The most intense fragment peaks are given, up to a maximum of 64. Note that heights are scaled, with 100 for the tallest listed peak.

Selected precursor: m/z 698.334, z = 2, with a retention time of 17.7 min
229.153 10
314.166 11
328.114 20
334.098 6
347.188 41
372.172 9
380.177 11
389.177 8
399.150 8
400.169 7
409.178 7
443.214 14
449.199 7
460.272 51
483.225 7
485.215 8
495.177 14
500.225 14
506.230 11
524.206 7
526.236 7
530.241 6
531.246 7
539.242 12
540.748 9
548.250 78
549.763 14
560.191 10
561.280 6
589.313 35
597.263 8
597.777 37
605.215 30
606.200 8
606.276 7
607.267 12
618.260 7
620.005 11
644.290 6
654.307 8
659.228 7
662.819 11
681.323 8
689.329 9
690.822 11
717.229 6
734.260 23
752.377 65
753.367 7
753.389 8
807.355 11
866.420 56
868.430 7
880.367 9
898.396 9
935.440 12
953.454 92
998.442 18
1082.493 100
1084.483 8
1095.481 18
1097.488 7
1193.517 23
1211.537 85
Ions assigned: 347.19 y_3+, 460.27 y_4+, 589.31 y_5+, 752.38 y_6+, 866.42 y_7+, 953.45 y_8+, 1082.49 y_9+, 1211.54 y_10+, 606.28 y_10++, 662.82 y_11++, 314.17 b_3+, 443.21 b_4+, 530.24 b_5+, 644.29 b_6+, 807.36 b_7+, 935.44 y_8-H2O+, 1193.52 y_10-H2O+, 597.26 y_10-H2O++, 654.31 y_11-NH3++, 689.33 parent-H2O++, 372.17 internal LEE
Leading candidate: ALEESNYELE[+14.0157]GK
Assignment confidence: 85%
Other candidates: -
Theoretical neutral mass: 1394.6565 Da
Share of listed intensity explained: 55%
Bonds covered: 9 of 11
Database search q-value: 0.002
Protein match: Keratin, type I cytoskeletal 10 (KRT10, P13645)
Neutral mass: 1394.653 Da
Residues the ladder does not order: E10-K12

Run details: Source organism: Homo sapiens. Experimental condition: strain: HIEC-6; treatment: control IgG pull-down; extract: immunoprecipitation. Proteins were subjected to digestion with trypsin. The peptides were measured on Bruker Daltonics timsTOF series.